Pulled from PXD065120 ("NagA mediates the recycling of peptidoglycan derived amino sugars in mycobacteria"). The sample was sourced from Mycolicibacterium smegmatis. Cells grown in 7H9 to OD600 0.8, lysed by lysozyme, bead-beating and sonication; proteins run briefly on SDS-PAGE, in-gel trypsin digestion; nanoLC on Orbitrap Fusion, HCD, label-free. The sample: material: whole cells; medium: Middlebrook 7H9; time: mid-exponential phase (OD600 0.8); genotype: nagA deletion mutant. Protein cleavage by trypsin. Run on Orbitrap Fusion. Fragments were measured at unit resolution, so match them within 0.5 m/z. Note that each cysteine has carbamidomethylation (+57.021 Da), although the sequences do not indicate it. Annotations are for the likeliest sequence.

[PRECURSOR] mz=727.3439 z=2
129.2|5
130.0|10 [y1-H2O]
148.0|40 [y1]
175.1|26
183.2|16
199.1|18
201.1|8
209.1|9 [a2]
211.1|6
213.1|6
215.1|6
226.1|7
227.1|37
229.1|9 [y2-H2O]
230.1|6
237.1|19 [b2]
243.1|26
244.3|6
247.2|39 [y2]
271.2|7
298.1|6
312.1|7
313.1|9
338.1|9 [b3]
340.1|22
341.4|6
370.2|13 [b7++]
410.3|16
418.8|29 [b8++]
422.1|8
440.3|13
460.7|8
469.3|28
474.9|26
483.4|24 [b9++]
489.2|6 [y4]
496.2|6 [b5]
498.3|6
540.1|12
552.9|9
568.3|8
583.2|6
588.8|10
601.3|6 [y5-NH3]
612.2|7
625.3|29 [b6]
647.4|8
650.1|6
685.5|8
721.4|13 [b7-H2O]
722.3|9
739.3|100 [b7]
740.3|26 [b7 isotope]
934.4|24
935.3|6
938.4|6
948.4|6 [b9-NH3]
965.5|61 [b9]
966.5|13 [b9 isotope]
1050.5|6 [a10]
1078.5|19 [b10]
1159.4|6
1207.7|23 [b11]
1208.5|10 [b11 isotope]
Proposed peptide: HVTSAENPELEVE (99%)
Modifications: none
Elemental formula: C61H96N16O25
Calculated mass: 1452.6733 Da
Matched intensity: 53%
From protein: Diol/glycerol dehydratase large subunit domain-containing protein (MSMEI_1510, I7FGK5)
Residues: 558-570
Order taken from the database: H1-V2, S4-A5